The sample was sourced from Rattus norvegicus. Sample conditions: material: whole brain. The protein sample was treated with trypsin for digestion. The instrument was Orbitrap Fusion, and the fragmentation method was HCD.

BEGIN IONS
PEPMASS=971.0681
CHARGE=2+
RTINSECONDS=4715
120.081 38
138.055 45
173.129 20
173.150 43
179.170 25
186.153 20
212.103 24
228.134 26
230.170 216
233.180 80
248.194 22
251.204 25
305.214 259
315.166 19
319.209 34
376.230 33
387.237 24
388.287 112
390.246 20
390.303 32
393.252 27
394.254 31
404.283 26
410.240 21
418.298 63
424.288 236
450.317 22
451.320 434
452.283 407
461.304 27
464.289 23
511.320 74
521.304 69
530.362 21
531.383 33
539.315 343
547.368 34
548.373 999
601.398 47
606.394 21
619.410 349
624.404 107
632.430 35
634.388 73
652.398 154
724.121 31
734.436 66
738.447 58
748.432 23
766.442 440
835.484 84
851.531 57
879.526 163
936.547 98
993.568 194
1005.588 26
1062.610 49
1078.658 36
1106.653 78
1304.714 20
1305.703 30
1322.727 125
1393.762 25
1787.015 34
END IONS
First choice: [+304.2071]-FSLNLGGITDAPK[+304.2071]
Assignment confidence: confident, 99%
Modifications: a TMTpro tag on the N-terminus and a TMTpro tag on K13; Molecular formula: C76[13C]14H147N17[15N]4O25; Calculated monoisotopic mass: 1940.1228 Da; Share of listed intensity explained: 81%; Backbone bonds with an ion: 12 of 12; Organism: Rattus norvegicus; Neutral mass: 1940.122 Da
Peaks accounted for:
451.32 y1
548.37 y2
619.41 y3
734.44 y4
835.48 y5
1005.59 y7
1062.61 y8
452.28 b1
539.32 b2
652.40 b3
766.44 b4
879.53 b5
936.55 b6
993.57 b7
1106.65 b8
1322.73 b10
1393.76 b11
530.36 y2-H2O
601.40 y3-H2O
521.30 b2-H2O
634.39 b3-H2O
748.43 b4-H2O
1304.71 b10-H2O
1305.70 b10-NH3
424.29 a1
511.32 a2
624.40 a3
738.45 a4
851.53 a5
1078.66 a8
228.13 internal LN
315.17 internal SLN
120.08 imm(F)
305.21 tag ion